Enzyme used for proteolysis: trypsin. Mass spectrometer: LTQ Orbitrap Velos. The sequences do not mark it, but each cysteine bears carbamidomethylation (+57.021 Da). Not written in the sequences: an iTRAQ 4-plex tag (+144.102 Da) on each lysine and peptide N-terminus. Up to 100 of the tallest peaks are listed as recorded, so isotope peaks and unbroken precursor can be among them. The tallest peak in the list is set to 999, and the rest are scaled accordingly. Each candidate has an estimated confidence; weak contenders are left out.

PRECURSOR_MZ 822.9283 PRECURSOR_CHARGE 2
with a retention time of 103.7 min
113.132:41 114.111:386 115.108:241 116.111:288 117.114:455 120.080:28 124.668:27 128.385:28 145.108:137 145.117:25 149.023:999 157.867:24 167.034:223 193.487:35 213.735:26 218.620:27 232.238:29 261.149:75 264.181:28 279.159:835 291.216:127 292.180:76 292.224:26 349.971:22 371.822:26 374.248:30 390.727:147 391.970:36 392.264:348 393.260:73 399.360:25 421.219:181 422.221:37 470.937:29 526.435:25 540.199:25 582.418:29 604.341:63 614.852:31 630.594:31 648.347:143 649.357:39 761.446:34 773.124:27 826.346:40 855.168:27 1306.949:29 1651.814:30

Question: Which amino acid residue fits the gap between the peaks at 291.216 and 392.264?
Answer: For a gap of 101.048, the match is threonine (T), with residue mass 101.048.

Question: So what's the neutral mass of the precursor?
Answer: 1643.842 Da; that is (m/z − 1.00728) times 2.

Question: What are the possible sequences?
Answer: FEINLIS[Phospho]PDTK
Confidence: 99%

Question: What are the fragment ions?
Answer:
m/z 114.111: reporter
m/z 115.108: reporter
m/z 116.111: reporter
m/z 117.114: reporter
m/z 120.080: Imm-F
m/z 145.108: whole tag
m/z 264.181: a1
m/z 291.216: y1
m/z 292.180: b1
m/z 374.248: y2-H2O
m/z 392.264: y2
m/z 421.219: b2
m/z 422.221: b2 13C
m/z 604.341: y4
m/z 648.347: b4
m/z 761.446: b5

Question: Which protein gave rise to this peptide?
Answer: TBC1 domain family member 4 (TBC1D4, O60343), residues 364 to 374.

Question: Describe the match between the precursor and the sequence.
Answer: +0.3 ppm, based on a calculated m/z of 822.9280.

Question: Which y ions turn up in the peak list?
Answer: y1, y2 and y4.

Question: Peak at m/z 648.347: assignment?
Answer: m/z 648.347 is b4: the first 4 residues (FEIN), charge 1+.